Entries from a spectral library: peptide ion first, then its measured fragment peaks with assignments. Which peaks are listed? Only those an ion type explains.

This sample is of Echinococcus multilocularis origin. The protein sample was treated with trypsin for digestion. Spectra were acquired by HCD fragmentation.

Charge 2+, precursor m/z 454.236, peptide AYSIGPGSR
(70.07,36) imm P
(86.10,100) imm L/I
(136.08,99) imm Y
(173.13,21) internal SI-CO
(175.12,15) y1
(200.10,4) y4-NH3^2+
(201.12,11) internal SI
(207.11,80) a2
(208.62,7) y4^2+
(235.11,31) b2
(237.13,3) y5^2+
(304.13,17) b3-H2O
(322.14,8) b3
(399.20,8) y4-NH3
(416.22,26) y4
(456.22,13) y5-NH3
(473.25,70) y5
(586.33,20) y6
(673.36,58) y7
Conf.: 0.99

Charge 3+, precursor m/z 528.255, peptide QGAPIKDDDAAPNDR
(158.09,6) a2
(168.08,7) b2-H2O
(175.12,39) y1
(186.09,9) b2
(212.10,10) internal PN
(239.11,10) b3-H2O
(240.10,9) b3-NH3
(251.12,20) y4^2+
(257.12,9) b3
(404.19,12) y3
(449.25,10) b5-H2O
(450.24,5) b5-NH3
(484.21,9) y4-NH3
(501.24,100) y4
(558.75,7) y10^2+
(572.28,22) y5
(643.31,19) y6
(758.34,11) y7
(873.37,7) y8
(923.41,14) b9-NH3
(988.40,12) y9
(1116.49,7) y10
Conf.: 0.99